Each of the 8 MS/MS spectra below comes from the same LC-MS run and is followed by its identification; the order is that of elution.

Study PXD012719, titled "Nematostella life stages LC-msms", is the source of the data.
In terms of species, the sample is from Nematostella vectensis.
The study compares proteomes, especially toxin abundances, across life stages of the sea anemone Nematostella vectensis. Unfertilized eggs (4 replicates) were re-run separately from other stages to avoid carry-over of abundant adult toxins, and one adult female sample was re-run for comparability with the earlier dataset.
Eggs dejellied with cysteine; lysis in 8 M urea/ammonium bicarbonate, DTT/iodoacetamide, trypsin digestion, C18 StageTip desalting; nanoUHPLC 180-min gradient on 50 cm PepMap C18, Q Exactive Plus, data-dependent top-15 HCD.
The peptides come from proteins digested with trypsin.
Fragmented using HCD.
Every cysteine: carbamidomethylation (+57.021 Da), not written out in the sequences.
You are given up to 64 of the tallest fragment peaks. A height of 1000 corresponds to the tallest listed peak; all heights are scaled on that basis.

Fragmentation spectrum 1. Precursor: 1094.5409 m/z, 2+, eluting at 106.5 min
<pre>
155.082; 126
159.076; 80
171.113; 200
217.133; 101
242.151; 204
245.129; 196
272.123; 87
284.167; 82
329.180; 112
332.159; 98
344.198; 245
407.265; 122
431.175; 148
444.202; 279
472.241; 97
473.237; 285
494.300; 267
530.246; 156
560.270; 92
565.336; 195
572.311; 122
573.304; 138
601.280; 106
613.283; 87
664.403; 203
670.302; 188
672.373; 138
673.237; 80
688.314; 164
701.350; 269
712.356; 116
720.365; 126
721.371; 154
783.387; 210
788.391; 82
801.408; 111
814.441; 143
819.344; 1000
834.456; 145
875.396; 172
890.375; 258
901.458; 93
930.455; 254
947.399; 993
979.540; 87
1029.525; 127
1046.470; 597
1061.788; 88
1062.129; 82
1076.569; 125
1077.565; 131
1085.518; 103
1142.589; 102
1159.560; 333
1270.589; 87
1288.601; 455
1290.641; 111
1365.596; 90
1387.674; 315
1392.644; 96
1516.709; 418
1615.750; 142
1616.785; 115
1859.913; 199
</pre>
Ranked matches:
- GIASPFVEVEIVGAPYDCHK 0.99
PTMs: only the fixed ones
Species: Nematostella vectensis
Measured neutral mass: 2187.067 Da
Explained peaks:
- y2, 284.167
- y3, 444.202
- y6, 819.344
- y7, 890.375
- y8, 947.399
- y9, 1046.470
- y10, 1159.560
- y11, 1288.601
- y12, 1387.674
- y13, 1516.709
- y14, 1615.750
- y16, 1859.913
- y16++, 930.455
- b2, 171.113
- b3, 242.151
- b4, 329.180
- b6, 573.304
- b7, 672.373
- b8, 801.408
- b10, 1029.525
- b11, 1142.589
- y11-H2O, 1270.589
- precursor-H2O++, 1085.518
- internal AS, 159.076
- internal PF-CO, 217.133
- internal PF, 245.129
- internal SPF, 332.159
- internal PFV, 344.198
- internal PFVE, 473.237
- internal PFVEV, 572.311
- internal PYDCH, 673.237
- internal PFVEVE, 701.350

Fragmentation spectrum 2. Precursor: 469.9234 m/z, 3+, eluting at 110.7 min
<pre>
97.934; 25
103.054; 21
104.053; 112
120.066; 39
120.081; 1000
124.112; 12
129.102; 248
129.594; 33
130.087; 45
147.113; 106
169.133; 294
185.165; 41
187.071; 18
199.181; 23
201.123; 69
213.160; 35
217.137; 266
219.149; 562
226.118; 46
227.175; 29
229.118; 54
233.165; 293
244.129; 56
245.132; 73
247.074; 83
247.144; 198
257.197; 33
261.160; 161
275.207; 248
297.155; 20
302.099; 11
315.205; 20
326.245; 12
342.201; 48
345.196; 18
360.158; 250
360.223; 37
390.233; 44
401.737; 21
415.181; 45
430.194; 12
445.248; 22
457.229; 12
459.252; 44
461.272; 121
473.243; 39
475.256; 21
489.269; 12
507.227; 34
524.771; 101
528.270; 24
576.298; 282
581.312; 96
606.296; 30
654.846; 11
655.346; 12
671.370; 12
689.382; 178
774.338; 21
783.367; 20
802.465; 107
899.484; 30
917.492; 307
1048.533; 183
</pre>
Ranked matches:
- VFLMDLLDADKK 0.99
PTMs: none
Species: Nematostella vectensis
Measured neutral mass: 1406.748 Da
Explained peaks:
- y1, 147.113
- y2, 275.207
- y3, 390.233
- y4, 461.272
- y5, 576.298
- y6, 689.382
- y6++, 345.196
- y7, 802.465
- y7++, 401.737
- y8, 917.492
- y8++, 459.252
- y9, 1048.533
- y9++, 524.771
- y10++, 581.312
- y11++, 654.846
- b2, 247.144
- b5, 606.296
- y1-H2O, 129.102
- y1-NH3, 130.087
- y2-H2O, 257.197
- y2-NH3++, 129.594
- y6-H2O, 671.370
- y8-H2O, 899.484
- a2, 219.149
- internal DA, 187.071
- internal LL-CO, 199.181
- internal DL-CO, 201.123
- internal LM-CO, 217.137
- internal LL, 227.175
- internal DL, 229.118
- internal FL-CO, 233.165
- internal DK, 244.129
- internal LM, 245.132
- internal MD, 247.074
- internal FL, 261.160
- internal DAD, 302.099
- internal DLL, 342.201
- internal LMD, 360.158
- internal LDAD, 415.181
- internal DADK, 430.194
- internal DLLD, 457.229
- internal LMDL, 473.243
- internal FLMD, 507.227
- Imm-M, 104.053
- Imm-F, 120.081
- y11++ M+1, 655.346

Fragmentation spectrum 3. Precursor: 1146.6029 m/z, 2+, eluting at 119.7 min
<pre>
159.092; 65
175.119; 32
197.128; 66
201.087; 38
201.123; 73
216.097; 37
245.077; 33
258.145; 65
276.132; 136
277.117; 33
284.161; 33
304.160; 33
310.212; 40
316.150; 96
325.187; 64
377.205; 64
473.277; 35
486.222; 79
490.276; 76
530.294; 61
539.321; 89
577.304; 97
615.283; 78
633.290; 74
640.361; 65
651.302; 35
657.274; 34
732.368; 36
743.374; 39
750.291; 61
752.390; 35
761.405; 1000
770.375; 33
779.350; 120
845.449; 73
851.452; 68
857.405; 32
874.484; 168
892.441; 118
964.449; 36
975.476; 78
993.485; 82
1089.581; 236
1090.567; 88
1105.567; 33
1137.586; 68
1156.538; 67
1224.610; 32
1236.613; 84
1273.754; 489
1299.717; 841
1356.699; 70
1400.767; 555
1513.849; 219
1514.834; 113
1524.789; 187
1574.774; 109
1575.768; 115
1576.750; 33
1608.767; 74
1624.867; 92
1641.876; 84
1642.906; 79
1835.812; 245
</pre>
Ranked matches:
- SDLSTFQITPISQIPSSLTEK 0.90
PTMs: none
Species: Nematostella vectensis
Measured neutral mass: 2291.191 Da
Explained peaks:
- y3, 377.205
- y7, 761.405
- y8, 874.484
- y10, 1089.581
- y12, 1299.717
- y13, 1400.767
- y14, 1513.849
- b3, 316.150
- b6, 651.302
- b7, 779.350
- b8, 892.441
- b9, 993.485
- y2-H2O, 258.145
- y15-NH3, 1624.867
- b5-H2O, 486.222
- b6-H2O, 633.290
- b9-H2O, 975.476
- precursor-H2O++, 1137.586
- internal LS, 201.123
- internal SQ, 216.097
- internal FQ, 276.132
- internal PISQI, 539.321

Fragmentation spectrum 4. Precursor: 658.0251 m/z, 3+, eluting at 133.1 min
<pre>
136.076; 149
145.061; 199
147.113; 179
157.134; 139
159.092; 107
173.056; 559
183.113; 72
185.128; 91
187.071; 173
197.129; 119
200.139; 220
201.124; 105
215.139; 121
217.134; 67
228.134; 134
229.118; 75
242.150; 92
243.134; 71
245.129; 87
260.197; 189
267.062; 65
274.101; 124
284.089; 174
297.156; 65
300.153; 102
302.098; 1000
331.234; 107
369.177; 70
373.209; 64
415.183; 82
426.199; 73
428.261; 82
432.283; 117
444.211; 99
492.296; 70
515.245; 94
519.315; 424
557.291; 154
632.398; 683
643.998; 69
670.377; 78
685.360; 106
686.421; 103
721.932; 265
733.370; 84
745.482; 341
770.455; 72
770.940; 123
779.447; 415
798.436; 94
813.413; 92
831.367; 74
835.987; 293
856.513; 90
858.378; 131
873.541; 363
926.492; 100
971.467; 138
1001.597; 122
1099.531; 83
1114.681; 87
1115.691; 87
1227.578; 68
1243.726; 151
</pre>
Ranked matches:
- DGEIDAKELQQILSTALK 0.99
PTMs: none
Species: Nematostella vectensis
Measured neutral mass: 1971.053 Da
Explained peaks:
- y1, 147.113
- y2, 260.197
- y3, 331.234
- y4, 432.283
- y5, 519.315
- y6, 632.398
- y7, 745.482
- y8, 873.541
- y9, 1001.597
- y10, 1114.681
- y11, 1243.726
- y13++, 721.932
- y14++, 779.447
- y15++, 835.987
- b2, 173.056
- b3, 302.098
- b4, 415.183
- b8, 858.378
- b9, 971.467
- b10, 1099.531
- b11, 1227.578
- y8-NH3, 856.513
- y9-H2O++, 492.296
- y14-NH3++, 770.940
- b3-H2O, 284.089
- a2, 145.061
- a3, 274.101
- internal AL-CO, 157.134
- internal LS-H2O, 183.113
- internal AL, 185.128
- internal GE, 187.071
- internal AK, 200.139
- internal LS, 201.124
- internal EI-CO, 215.139
- internal ID, 229.118
- internal LQ, 242.150
- internal EI, 243.134
- internal GEI, 300.153
- internal LSTA, 373.209
- internal DAKE, 444.211
- y10 M+1, 1115.691

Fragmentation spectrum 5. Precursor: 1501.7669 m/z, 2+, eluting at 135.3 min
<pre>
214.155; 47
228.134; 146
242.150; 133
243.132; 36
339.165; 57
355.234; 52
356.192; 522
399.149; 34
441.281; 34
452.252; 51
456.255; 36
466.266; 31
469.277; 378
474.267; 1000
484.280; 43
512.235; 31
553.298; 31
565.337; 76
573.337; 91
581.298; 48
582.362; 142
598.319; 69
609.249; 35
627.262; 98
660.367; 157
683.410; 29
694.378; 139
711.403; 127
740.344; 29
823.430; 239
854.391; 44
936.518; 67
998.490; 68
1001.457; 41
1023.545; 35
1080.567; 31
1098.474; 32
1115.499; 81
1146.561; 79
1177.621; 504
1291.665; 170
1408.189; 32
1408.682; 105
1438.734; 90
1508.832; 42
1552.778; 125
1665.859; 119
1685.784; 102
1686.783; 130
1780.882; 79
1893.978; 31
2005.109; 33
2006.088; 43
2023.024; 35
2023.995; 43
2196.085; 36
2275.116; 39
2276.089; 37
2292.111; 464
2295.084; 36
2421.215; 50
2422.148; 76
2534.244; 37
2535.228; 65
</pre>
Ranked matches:
- NIQILEPGDELDLNFNPGSIYSVPTTR 0.99
PTMs: none
Species: Nematostella vectensis
Measured neutral mass: 3001.519 Da
Explained peaks:
- y4, 474.267
- y5, 573.337
- y6, 660.367
- y7, 823.430
- y8, 936.518
- y9, 1023.545
- y10, 1080.567
- y11, 1177.621
- y12, 1291.665
- y13, 1438.734
- y14, 1552.778
- y15, 1665.859
- y16, 1780.882
- y17, 1893.978
- y18, 2023.024
- y21, 2292.111
- y21++, 1146.561
- y23, 2534.244
- b2, 228.134
- b3, 356.192
- b4, 469.277
- b5, 582.362
- b6, 711.403
- y4-H2O, 456.255
- b3-NH3, 339.165
- b4-NH3, 452.252
- b5-NH3, 565.337
- b6-NH3, 694.378
- a4, 441.281
- a6, 683.410
- internal IQ-CO, 214.155
- internal IQ, 242.150
- internal LE, 243.132
- internal IQI, 355.234
- internal EPGD, 399.149
- internal QILE, 484.280
- internal PGDEL, 512.235
- internal PGDELD, 627.262
- y23 M+1, 2535.228

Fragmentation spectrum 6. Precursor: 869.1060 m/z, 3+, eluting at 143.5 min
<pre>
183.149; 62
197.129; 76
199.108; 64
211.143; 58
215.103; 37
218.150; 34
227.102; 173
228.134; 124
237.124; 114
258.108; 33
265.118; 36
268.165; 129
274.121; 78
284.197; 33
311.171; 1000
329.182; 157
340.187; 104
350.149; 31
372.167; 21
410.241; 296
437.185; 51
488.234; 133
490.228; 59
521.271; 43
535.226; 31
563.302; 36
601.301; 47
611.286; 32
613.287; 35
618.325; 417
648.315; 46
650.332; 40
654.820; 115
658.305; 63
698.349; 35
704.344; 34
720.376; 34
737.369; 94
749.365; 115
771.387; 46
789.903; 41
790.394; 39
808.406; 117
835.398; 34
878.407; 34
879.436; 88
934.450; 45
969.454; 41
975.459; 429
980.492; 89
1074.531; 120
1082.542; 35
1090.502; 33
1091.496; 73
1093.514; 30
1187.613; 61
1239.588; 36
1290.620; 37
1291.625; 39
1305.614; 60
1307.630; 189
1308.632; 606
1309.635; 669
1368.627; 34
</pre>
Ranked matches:
- VDESNILYWQGLIVPEMPPYNK 0.99
PTMs: none
Species: Nematostella vectensis
Measured neutral mass: 2604.296 Da
Explained peaks:
- y4, 521.271
- y5, 618.325
- y6, 749.365
- y7, 878.407
- y8, 975.459
- y8++, 488.234
- y9, 1074.531
- y10, 1187.613
- b2, 215.103
- b6, 658.305
- b7, 771.387
- b8, 934.450
- b11, 1305.614
- y5-NH3, 601.301
- internal GLI, 284.197
- internal WQG, 372.167
- internal YWQG, 535.226
Apparently also in the isolation window: LCYVALDFEQEMQTAASSSSIEK (3+, m/z 869.74): b2 274.121, b3 437.185, y5 563.302, y6 650.332, b6 720.376, y7 737.369, y8 808.406, b7 835.398, y9 879.436, y10 980.492, y12 1239.588, y13 1368.627

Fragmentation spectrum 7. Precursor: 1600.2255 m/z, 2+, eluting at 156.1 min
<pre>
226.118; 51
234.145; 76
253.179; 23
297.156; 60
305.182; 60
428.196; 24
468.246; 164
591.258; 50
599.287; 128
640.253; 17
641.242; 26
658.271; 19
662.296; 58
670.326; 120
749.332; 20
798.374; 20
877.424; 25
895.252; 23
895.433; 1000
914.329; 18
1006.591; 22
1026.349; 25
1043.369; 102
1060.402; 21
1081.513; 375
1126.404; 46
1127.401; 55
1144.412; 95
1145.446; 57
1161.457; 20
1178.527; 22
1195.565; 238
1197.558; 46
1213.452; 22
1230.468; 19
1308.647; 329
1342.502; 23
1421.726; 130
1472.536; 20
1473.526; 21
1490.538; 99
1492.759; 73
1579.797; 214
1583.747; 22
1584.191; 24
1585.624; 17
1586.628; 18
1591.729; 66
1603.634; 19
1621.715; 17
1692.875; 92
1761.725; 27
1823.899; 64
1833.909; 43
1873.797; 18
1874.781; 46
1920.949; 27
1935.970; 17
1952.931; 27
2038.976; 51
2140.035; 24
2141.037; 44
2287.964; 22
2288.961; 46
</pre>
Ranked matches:
- QAIDDDCNQTSQMLSAILNWPQAMYASK 0.99
PTMs: only the fixed ones
Species: Nematostella vectensis
Measured neutral mass: 3198.436 Da
Explained peaks:
- y2, 234.145
- y3, 305.182
- y4, 468.246
- y5, 599.287
- y6, 670.326
- y7, 798.374
- y8, 895.433
- y9, 1081.513
- y10, 1195.565
- y11, 1308.647
- y12, 1421.726
- y13, 1492.759
- y14, 1579.797
- y15, 1692.875
- y16, 1823.899
- y19, 2140.035
- b6, 658.271
- b9, 1060.402
- b10, 1161.457
- y8-H2O, 877.424
- y10-NH3, 1178.527
- b6-H2O, 640.253
- b6-NH3, 641.242
- b8-H2O, 914.329
- b9-NH3, 1043.369
- b10-NH3, 1144.412
- b11-H2O, 1230.468
- b13-NH3, 1490.538
- b14-NH3, 1603.634
- b16-NH3, 1761.725
- b17-H2O, 1873.797
- b17-NH3, 1874.781
- precursor-NH3++, 1591.729
- internal PQ, 226.118
- internal PQA, 297.156
- internal PQAM, 428.196
- internal PQAMY, 591.258
- internal PQAMYA, 662.296
- y19 M+1, 2141.037

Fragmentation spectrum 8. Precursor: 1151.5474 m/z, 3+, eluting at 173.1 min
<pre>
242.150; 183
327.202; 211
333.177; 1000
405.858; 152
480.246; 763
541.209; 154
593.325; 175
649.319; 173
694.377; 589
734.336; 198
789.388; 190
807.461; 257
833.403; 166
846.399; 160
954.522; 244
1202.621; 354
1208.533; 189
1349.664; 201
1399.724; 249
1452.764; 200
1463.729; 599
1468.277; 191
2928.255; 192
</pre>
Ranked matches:
- LVNDEYVEDMLNEASGPINFTM(ox)FLTLFGEK 0.90
PTMs: oxidation on M22
Species: Nematostella vectensis
Measured neutral mass: 3451.620 Da
Explained peaks:
- y3, 333.177
- y4, 480.246
- y5, 593.325
- y6, 694.377
- y7, 807.461
- y8, 954.522
- y10, 1202.621
- y11, 1349.664
- y12, 1463.729
- b3, 327.202
- b6, 734.336
- b7, 833.403
- b10, 1208.533
- y12-CH4SO, 1399.724